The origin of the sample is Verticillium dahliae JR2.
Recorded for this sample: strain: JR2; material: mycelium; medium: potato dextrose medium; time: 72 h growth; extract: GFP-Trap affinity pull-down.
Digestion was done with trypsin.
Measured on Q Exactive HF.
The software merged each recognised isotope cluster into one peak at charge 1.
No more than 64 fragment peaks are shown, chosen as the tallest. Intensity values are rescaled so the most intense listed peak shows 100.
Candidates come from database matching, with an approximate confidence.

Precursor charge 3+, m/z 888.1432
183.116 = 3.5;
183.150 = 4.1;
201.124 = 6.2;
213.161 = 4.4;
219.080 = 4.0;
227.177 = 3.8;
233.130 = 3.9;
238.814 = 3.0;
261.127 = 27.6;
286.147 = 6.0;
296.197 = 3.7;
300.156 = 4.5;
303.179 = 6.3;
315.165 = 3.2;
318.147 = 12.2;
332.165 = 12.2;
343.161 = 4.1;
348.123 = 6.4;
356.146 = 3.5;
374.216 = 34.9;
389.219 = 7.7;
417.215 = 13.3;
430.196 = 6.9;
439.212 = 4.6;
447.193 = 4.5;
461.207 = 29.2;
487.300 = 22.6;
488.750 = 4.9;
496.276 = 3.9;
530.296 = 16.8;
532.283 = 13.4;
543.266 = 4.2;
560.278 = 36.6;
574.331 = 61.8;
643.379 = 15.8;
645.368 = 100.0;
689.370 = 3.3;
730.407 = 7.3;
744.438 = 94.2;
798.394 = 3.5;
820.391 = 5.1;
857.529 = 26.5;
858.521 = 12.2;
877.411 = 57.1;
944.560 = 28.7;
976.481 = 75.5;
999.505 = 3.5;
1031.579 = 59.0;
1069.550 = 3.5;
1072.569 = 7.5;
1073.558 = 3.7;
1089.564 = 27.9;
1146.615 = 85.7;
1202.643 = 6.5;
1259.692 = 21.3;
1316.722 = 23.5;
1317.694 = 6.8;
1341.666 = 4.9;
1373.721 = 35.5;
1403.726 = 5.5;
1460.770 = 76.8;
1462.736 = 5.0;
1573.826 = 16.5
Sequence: LM(ox)AEVPYGVLLSGGLDSSLVASIAQR - high, 99%
Modifications: oxidation on M2; Formula: C117H196N30O38S; Mass error: +1.1 ppm; Share of listed intensity explained: 90%; Source protein: asparagine synthase (glutamine-hydrolyzing) (BJF96_g2587, A0A2J8E0F2); Organism: Verticillium dahliae
Peak labels:
m/z 645.368: y6
m/z 744.438: y7
m/z 1146.615: y11
m/z 1460.770: y15
m/z 976.481: b9
m/z 574.331: y5
m/z 1031.579: y10
m/z 877.411: b8
m/z 560.278: b5
m/z 1373.721: y14
m/z 374.216: y3
m/z 461.207: b4
m/z 944.560: y9
m/z 1089.564: b10
m/z 261.127: b2
m/z 857.529: y8
m/z 1316.722: y13
m/z 487.300: y4
m/z 1259.692: y12
m/z 530.296: int(PYGVL)
m/z 643.379: int(PYGVLL)
m/z 532.283: a5
m/z 417.215: int(VPYG)
m/z 318.147: int(PYG)
m/z 332.165: b3
m/z 1202.643: b11
m/z 348.123: int(M(ox)AE)
m/z 303.179: y2
m/z 201.124: int(LS)
m/z 286.147: y2-NH3
m/z 1403.726: b14
m/z 820.391: b7
m/z 447.193: int(M(ox)AEV)
m/z 300.156: int(AEV)
m/z 213.161: int(VL)
m/z 343.161: int(GGLD)
m/z 219.080: int(M(ox)A)
m/z 233.130: a2
m/z 496.276: b5-CH4SO
m/z 227.177: int(LL)
m/z 315.165: int(LSGG)